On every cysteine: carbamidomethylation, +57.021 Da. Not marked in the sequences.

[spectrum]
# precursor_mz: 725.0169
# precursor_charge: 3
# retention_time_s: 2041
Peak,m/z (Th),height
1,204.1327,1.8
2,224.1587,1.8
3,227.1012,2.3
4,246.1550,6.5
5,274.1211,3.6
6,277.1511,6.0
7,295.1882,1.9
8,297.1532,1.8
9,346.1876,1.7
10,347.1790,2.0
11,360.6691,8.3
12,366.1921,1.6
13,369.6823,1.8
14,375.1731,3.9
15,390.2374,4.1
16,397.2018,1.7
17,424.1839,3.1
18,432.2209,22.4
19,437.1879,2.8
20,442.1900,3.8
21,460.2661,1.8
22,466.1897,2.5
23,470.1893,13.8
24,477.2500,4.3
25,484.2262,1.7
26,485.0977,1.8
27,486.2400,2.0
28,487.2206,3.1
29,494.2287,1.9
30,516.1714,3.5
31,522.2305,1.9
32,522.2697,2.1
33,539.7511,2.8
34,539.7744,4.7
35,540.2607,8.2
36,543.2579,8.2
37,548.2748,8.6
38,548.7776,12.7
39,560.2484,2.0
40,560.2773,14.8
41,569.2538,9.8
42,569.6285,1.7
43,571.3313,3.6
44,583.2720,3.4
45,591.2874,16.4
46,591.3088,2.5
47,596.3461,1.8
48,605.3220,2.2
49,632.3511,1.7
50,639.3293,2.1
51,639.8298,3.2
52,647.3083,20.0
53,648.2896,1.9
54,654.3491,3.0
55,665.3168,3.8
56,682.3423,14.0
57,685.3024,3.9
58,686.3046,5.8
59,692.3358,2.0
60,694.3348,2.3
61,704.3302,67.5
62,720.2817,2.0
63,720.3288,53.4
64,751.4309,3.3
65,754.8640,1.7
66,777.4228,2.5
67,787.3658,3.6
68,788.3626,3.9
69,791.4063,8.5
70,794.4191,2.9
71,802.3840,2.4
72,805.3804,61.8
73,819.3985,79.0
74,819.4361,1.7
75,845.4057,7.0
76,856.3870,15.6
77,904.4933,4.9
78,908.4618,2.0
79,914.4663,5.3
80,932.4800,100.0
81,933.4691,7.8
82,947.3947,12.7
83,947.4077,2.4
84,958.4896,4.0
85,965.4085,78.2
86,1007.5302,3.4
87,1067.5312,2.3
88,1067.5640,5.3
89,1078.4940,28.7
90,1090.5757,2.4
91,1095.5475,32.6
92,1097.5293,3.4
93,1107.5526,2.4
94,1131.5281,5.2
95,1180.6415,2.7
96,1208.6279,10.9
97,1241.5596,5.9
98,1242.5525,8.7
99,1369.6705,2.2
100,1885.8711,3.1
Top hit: HLPENEVLYLCTGSQGEAR (secure)
Modifications: only the fixed ones
Chemical formula: C92H145N27O32S
Theoretical neutral mass: 2172.0270 Da
Matched intensity: 77%
Species: Caulobacter vibrioides
What each peak is: 932.48 b8; 819.40 b7; 965.41 y9; 704.33 y7; 805.38 y8; 720.33 b6; 1095.55 b9; 1078.49 y10; 432.22 y4; 647.31 y6; 591.29 b5; 560.28 y5; 682.34 internal-PENEVL; 470.19 internal-PENE; 947.39 y9-H2O; 1208.63 b10; 569.25 internal-PENEV; 1242.55 y11 M+1; 548.27 b9²⁺; 791.41 a7; 360.67 b6²⁺; 543.26 y5-NH3; 246.16 y2; 1241.56 y11; 914.47 b8-H2O; 904.49 a8; 477.25 b4; 390.24 internal-LYL; 274.12 internal-LC; 787.37 y8-H2O; 437.19 internal-YLC; 539.75 y10²⁺; 1180.64 a10; 227.10 internal-PE; 692.34 a6; 754.86 b13-H2O²⁺

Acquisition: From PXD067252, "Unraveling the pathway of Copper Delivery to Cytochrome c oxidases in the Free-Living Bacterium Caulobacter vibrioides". Organism of origin: Caulobacter vibrioides NA1000. Recorded for this sample: strain: NA1000; material: whole cells. Digestion: trypsin. These spectra were measured on timsTOF Pro.